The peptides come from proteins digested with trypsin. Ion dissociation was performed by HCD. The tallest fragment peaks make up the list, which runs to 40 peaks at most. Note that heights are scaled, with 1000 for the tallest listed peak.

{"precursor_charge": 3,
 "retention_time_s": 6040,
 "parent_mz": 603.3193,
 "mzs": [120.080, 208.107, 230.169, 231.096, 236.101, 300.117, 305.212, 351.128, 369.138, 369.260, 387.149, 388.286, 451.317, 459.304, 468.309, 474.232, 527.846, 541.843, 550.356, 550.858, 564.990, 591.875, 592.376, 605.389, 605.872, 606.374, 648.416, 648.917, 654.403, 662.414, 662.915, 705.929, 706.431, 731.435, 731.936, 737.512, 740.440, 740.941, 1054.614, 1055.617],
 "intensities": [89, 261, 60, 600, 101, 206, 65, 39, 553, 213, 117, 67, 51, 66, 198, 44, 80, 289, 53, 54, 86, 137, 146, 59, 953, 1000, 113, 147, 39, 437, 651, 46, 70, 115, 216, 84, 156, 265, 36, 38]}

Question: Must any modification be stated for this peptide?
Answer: Yes, a TMTpro tag on the N-terminus, a TMTpro tag on K1 and phosphorylation on S8.

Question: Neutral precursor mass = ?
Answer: The calculation (m/z − 1.00728) × 3 returns 1806.936 Da.

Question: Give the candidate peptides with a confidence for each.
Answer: [+304.2071]-K[+304.2071]PTFQLSS[+79.9663]PD, 99%

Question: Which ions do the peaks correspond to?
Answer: 606.374 is b5(2+)+i | 605.872 is b5(2+) | 662.915 is b6(2+)+i | 231.096 is y2 | 662.414 is b6(2+) | 541.843 is b4(2+) | 740.941 is b8-H3PO4(2+)+i | 369.260 is b1(2+) | 300.117 is y3-H3PO4 | 468.309 is b3(2+) | 740.440 is b8-H3PO4(2+) | 387.149 is y4-H3PO4 | 120.080 is imm F | 737.512 is b1 | 706.431 is b7(2+)+i | 459.304 is b3-H2O(2+) | 305.212 is whole tag | 705.929 is b7(2+) | 474.232 is PTFQ internal

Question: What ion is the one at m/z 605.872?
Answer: Peak at m/z 605.872, assigned b5(2+): the first 5 residues (KPTFQ), charge 2+.

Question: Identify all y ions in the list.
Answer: y2.

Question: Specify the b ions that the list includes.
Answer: b1, b3, b4, b5, b6 and b7.